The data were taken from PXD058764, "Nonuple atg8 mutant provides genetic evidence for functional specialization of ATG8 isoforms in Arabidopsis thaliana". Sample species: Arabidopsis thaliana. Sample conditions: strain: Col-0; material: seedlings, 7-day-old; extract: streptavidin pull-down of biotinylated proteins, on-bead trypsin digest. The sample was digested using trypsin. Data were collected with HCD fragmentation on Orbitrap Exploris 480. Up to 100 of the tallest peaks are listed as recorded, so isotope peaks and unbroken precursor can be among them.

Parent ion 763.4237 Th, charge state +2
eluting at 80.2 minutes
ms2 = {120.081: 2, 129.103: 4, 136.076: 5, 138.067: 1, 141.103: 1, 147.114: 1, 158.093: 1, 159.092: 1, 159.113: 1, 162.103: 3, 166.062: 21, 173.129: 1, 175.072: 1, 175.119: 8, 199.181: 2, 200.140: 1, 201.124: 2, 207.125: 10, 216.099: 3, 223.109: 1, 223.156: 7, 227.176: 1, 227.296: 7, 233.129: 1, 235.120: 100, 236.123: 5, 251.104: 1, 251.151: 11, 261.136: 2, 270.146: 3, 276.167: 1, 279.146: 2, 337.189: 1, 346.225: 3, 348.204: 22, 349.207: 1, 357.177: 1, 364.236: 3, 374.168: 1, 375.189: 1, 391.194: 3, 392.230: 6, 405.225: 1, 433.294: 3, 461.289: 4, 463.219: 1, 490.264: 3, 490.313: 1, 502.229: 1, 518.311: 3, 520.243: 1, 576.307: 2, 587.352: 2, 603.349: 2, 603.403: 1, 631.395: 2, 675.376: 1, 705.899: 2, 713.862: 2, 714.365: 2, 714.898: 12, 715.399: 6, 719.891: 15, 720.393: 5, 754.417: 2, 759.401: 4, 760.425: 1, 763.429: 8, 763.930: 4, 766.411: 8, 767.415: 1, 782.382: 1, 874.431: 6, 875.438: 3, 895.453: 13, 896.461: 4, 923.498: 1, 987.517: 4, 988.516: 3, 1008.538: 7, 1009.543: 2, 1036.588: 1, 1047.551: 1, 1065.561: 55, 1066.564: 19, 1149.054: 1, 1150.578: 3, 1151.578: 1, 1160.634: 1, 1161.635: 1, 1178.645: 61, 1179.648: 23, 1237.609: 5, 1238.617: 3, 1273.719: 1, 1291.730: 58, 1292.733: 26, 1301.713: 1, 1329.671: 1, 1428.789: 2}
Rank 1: PHLIGIEYIVSER
Match confidence: high
Formula: C70H112N18O20 | Mass error: +1.8 ppm | Intensity explained: 78% | Bond coverage: 11 of 12 | Neutral mass: 1524.833 Da | Order taken from the database: S11-E12
Fragment matches:
136.076  immonium Y
158.093  y1-NH3+
175.119  y1+
199.181  internal-LI-CO
207.125  a2+
223.156  internal-HL-CO
227.176  internal-LI
235.120  b2+
236.123  b2+ 13C
251.151  internal-HL
348.204  b3+
349.207  b3+ 13C
364.236  internal-HLI
374.168  y3-NH3+
391.194  y3+
433.294  a4+
461.289  b4+
463.219  internal-GIEY
490.264  y4+
490.313  a5+
518.311  b5+
603.349  y5+
603.403  a6+
631.395  b6+
705.899  y12-H2O++
714.898  y12++
715.399  y12++ 13C
754.417  precursor-H2O++
763.429  precursor++
763.930  precursor++ 13C
766.411  y6+
767.415  y6+ 13C
895.453  y7+
896.461  y7+ 13C
923.498  b8+
1008.538  y8+
1009.543  y8+ 13C
1036.588  b9+
1047.551  y9-H2O+
1065.561  y9+
1066.564  y9+ 13C
1160.634  y10-H2O+
1161.635  y10-H2O+ 13C
1178.645  y10+
1179.648  y10+ 13C
1273.719  y11-H2O+
1291.730  y11+
1292.733  y11+ 13C
1428.789  y12+